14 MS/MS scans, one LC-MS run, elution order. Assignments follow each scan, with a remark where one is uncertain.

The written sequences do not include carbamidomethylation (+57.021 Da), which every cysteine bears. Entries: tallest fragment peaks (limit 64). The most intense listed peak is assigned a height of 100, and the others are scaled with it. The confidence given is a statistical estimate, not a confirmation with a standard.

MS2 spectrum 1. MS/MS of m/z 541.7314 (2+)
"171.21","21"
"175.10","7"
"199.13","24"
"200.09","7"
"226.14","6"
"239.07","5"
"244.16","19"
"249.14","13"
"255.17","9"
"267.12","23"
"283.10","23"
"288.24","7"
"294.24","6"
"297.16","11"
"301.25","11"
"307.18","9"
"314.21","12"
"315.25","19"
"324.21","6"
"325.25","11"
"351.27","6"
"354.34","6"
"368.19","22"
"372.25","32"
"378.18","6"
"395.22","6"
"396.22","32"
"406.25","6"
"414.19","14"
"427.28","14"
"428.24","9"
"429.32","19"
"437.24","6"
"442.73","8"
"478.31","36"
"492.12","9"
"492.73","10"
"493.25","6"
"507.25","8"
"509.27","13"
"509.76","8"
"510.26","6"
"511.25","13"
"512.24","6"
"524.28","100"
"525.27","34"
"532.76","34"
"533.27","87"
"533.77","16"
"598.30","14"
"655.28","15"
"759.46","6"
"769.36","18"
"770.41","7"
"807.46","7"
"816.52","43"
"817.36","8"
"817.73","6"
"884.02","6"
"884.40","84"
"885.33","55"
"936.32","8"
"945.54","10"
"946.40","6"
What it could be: unassigned
Measured neutral mass: 1081.448 Da

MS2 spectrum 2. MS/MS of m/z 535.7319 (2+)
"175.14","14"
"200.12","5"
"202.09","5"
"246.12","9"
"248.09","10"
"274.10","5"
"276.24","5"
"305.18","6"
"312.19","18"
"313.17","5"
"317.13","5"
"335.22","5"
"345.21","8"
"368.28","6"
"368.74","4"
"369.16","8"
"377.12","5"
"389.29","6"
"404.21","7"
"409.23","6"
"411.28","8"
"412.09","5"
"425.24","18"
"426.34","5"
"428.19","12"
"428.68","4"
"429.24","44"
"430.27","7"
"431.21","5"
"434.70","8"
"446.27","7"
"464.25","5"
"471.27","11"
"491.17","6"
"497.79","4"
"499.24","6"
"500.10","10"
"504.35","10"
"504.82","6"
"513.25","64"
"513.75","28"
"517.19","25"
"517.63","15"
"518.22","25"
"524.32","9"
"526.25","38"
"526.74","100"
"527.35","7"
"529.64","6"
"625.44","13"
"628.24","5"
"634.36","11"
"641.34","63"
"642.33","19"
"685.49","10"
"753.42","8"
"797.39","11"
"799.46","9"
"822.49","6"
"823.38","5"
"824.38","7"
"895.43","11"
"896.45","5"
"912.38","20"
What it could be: unknown
Measured neutral mass: 1069.449 Da

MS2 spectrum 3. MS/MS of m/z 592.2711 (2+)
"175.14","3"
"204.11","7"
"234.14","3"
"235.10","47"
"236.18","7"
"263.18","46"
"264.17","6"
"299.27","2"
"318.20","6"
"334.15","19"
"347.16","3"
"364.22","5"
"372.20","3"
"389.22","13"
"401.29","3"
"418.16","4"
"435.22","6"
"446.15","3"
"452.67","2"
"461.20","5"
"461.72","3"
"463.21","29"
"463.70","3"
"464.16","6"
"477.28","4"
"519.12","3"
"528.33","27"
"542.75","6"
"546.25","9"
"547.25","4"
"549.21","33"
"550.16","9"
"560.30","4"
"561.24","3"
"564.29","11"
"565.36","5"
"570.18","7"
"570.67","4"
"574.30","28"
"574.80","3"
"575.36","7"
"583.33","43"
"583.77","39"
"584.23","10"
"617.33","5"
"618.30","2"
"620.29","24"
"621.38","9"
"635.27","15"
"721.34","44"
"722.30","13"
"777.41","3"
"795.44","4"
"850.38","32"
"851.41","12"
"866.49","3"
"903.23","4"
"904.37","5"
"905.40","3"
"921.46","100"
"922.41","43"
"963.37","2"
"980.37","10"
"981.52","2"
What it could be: none found
Measured neutral mass: 1182.528 Da

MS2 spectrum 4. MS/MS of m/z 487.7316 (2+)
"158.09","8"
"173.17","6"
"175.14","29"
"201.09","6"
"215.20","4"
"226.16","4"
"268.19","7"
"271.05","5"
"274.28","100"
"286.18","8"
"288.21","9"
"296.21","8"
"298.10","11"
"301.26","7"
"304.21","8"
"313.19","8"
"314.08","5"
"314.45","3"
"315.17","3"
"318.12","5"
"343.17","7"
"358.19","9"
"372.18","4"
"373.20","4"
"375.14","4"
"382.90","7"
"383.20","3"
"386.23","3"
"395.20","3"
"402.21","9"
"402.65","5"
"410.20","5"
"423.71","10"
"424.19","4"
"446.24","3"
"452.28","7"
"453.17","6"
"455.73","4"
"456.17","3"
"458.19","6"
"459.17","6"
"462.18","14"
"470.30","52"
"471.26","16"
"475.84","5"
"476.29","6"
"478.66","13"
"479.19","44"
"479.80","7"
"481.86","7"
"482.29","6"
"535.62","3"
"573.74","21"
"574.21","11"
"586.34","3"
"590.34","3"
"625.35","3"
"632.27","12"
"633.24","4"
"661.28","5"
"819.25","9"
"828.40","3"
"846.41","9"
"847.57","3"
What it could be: no reliable match
Measured neutral mass: 973.449 Da

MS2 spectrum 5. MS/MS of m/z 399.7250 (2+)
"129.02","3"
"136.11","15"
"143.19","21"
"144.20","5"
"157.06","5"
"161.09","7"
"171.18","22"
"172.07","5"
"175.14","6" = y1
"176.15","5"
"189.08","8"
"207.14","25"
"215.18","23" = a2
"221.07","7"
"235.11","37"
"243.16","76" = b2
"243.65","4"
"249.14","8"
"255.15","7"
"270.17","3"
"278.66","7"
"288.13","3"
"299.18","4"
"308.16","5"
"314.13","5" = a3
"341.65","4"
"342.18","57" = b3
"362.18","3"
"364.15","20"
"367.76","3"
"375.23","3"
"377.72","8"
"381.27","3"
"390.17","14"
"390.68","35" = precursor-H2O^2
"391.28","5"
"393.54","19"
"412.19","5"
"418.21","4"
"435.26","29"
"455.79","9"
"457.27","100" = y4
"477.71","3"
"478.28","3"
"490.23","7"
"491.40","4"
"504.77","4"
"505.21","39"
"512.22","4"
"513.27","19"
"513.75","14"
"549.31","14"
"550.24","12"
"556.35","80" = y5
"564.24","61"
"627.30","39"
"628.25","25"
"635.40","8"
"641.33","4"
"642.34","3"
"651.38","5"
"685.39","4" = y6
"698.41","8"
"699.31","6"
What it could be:
- IEVPANR: 0.35
Measured neutral mass: 797.435 Da

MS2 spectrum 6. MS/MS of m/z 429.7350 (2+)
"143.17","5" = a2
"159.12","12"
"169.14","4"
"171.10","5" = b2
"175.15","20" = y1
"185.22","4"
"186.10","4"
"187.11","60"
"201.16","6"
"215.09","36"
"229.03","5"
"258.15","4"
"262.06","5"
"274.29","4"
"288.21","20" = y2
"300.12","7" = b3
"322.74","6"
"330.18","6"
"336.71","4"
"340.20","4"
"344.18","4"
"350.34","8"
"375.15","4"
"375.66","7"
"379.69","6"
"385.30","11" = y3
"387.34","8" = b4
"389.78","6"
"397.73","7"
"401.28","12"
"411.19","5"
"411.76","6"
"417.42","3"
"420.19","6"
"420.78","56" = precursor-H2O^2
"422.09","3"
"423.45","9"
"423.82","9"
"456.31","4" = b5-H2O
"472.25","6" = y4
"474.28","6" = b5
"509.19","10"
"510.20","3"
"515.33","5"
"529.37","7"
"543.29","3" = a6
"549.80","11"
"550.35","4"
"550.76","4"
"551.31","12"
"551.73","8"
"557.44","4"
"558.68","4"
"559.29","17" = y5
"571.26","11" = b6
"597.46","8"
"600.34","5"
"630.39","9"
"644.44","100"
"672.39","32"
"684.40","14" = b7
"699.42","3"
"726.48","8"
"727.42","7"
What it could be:
- LGESSPLR: 0.80
- DVDQIIR: 0.10
More than one peptide fits the precursor and some of the fragments.
Measured neutral mass: 857.455 Da

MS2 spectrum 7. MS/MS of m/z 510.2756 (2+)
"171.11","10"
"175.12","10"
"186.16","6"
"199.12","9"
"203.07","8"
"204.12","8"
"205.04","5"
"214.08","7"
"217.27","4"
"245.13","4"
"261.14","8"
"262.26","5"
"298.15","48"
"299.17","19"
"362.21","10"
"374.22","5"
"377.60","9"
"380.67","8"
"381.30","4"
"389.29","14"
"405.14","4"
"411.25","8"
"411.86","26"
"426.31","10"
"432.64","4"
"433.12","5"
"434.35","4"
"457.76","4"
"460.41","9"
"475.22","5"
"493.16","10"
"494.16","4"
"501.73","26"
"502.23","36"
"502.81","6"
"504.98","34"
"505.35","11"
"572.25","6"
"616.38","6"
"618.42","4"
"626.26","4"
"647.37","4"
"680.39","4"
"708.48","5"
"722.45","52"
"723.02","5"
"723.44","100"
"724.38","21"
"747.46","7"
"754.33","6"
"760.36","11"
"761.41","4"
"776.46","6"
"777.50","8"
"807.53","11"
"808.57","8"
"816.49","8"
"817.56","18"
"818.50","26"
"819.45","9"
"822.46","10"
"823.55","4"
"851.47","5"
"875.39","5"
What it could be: not identified
Measured neutral mass: 1018.537 Da

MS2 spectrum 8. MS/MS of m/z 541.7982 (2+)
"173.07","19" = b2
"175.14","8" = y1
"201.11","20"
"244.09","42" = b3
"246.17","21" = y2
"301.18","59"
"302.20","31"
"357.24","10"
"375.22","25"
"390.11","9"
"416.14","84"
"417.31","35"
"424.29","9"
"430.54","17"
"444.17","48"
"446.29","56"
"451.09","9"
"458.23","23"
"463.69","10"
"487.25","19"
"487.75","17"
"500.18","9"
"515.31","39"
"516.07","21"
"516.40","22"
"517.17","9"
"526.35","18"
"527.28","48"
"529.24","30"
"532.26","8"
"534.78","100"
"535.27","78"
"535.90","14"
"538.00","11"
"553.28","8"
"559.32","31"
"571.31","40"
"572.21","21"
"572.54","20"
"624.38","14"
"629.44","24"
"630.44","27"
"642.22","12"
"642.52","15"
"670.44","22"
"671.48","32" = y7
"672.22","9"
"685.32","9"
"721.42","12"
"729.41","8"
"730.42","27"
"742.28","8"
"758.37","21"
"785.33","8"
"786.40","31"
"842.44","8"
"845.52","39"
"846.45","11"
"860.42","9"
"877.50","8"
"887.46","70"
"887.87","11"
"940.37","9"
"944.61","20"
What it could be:
- ATAAPVAASPAR: 0.40
- GALVAVNPADR: 0.20
More than one peptide fits the precursor and some of the fragments.
Measured neutral mass: 1081.582 Da

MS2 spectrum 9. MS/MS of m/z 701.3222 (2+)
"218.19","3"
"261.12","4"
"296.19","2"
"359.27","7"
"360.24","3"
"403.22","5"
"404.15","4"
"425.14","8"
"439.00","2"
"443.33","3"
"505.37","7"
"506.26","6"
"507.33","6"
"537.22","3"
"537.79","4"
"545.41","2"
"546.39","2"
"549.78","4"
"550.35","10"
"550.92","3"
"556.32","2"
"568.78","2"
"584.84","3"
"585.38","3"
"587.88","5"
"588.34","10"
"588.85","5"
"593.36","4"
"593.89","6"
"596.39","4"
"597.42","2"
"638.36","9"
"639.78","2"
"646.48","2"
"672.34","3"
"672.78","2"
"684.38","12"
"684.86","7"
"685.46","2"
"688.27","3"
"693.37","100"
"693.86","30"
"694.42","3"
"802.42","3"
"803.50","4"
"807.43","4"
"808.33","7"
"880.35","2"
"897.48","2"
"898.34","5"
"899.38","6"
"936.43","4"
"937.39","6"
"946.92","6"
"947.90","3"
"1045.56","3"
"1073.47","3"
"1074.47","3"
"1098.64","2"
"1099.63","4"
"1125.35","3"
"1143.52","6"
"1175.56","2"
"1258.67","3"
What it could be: no reliable match
Measured neutral mass: 1400.630 Da

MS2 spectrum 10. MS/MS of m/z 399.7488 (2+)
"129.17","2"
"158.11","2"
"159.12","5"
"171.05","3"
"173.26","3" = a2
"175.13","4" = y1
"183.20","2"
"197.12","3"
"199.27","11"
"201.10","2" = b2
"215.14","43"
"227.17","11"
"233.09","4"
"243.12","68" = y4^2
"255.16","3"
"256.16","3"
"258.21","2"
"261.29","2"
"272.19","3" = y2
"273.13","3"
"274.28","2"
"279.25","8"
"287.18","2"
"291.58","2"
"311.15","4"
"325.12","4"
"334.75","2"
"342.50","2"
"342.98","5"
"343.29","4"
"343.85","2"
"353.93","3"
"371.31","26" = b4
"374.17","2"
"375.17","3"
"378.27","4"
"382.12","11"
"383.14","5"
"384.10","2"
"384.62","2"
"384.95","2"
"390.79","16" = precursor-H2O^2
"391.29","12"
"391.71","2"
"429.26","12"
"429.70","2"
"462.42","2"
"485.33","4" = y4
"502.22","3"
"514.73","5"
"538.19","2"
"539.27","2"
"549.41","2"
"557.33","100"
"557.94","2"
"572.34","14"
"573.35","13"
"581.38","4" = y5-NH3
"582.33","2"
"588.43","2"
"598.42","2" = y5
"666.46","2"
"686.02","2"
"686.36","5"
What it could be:
- ISLGRPR: 0.60
- LLSGRPR: 0.10
- LSGLRPR: 0.10
More than one peptide fits the precursor and some of the fragments.
Measured neutral mass: 797.483 Da

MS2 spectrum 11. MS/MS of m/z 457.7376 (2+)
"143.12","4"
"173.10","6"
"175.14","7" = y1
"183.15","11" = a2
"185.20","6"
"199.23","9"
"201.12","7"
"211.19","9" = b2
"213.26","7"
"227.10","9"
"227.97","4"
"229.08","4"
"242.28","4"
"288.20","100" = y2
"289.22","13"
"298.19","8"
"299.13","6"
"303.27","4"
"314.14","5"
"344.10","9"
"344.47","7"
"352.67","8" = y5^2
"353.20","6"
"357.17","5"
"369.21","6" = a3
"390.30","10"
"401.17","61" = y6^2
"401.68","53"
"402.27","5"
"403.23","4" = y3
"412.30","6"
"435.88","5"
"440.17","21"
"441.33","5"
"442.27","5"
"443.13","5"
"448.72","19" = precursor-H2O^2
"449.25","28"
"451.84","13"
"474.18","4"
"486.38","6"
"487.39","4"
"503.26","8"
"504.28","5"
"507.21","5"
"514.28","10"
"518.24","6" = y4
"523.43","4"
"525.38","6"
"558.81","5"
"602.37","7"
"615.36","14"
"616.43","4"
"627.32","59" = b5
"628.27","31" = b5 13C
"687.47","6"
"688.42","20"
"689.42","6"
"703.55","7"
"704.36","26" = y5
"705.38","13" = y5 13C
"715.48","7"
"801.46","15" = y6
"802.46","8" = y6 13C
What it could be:
- IPWDDLR: 0.90
Mods: none
Bond coverage: 6 of 6
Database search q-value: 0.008
Taxon: Prymnesium parvum
Measured neutral mass: 913.461 Da

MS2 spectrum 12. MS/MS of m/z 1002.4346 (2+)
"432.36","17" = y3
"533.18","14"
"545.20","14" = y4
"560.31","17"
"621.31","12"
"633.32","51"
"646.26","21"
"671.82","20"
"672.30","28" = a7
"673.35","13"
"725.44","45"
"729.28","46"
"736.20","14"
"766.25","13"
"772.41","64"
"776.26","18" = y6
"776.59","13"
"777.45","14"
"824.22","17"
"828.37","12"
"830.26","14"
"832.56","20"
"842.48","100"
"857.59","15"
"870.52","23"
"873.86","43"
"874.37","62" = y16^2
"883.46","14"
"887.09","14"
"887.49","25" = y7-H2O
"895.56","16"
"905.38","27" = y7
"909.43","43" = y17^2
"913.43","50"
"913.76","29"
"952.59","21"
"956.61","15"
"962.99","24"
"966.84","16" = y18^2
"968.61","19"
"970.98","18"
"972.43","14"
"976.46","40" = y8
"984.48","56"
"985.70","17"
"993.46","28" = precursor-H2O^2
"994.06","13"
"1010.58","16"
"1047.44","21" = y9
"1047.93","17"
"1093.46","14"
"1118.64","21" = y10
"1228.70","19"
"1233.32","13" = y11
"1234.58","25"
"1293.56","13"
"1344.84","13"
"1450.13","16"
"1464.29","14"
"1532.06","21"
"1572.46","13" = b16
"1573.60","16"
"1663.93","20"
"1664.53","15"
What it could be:
- ADAPGQCADAAAECALWAR: 0.99
Mods: only the fixed ones
Bond coverage: 11 of 18
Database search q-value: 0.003
Taxon: Prymnesium parvum
Measured neutral mass: 2002.855 Da

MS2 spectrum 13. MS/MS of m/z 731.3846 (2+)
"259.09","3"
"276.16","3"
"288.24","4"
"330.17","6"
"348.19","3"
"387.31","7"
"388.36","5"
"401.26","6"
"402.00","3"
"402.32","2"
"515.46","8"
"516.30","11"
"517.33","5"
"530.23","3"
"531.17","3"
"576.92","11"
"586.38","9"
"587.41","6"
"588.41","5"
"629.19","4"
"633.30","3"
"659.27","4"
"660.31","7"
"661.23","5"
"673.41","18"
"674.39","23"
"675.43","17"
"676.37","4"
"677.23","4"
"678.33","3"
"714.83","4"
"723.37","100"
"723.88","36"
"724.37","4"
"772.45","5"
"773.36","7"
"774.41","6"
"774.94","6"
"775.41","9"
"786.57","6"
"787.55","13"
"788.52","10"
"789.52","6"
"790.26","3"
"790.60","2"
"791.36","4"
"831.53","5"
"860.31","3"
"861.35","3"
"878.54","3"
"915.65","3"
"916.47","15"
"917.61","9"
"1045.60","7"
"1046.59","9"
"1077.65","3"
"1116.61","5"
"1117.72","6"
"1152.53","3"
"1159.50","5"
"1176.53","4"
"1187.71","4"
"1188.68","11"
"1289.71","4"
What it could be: none found
Measured neutral mass: 1460.755 Da

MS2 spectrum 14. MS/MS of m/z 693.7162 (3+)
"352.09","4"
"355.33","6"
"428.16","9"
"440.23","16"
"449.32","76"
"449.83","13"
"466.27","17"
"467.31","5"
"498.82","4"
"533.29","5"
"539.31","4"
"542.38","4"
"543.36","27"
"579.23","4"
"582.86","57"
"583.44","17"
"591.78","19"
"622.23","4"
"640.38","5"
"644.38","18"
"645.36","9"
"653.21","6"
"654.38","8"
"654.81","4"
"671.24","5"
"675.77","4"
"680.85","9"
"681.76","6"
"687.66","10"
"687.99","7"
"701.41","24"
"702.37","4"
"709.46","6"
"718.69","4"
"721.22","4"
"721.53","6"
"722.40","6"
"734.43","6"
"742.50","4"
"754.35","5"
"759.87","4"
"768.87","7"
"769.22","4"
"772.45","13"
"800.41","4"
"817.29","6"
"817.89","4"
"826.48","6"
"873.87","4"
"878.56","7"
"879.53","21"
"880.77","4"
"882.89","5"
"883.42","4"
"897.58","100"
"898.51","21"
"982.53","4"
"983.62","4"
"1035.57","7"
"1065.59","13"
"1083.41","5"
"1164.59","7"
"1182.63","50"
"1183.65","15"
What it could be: not identified
Measured neutral mass: 2078.127 Da

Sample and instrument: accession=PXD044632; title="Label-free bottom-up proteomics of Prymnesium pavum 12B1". Taxon: Prymnesium parvum. Experimental condition: strain: 12B1; material: lyophilized cell pellet; extract: tryptic peptides (urea/SDS lysate). Enzyme: trypsin. Spectra from Orbitrap Fusion, fragmentation method CID. Fragments were measured at unit resolution, so match them within 0.5 m/z.